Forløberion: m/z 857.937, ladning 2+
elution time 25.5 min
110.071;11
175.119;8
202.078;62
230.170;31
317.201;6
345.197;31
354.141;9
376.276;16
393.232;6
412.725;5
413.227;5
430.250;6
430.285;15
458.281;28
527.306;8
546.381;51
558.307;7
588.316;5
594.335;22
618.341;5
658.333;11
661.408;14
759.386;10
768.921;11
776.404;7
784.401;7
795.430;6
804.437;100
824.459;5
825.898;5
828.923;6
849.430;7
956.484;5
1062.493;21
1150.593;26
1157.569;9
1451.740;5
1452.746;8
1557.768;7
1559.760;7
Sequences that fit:
- (tmt)-AEQPVSDNGIWNR, 0.65
Neutral mass: 1713.859 Da
Explained peaks:
tag ion: 230.170
y6: 759.386
y10: 1157.569
y1: 175.119
b3: 558.307
prec-17^2: 849.430
b2: 430.250
b7: 956.484
y4: 588.316

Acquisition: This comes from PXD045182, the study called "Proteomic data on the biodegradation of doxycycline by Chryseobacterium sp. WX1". This one is from Chryseobacterium sp. P567. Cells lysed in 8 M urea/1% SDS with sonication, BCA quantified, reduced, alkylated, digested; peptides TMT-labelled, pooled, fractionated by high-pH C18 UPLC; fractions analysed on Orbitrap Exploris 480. The sample: strain: WX1; material: cells; time: 24 h; medium: doxycycline degradation medium. The digestion used trypsin. Measured on Orbitrap Exploris 480 (HCD).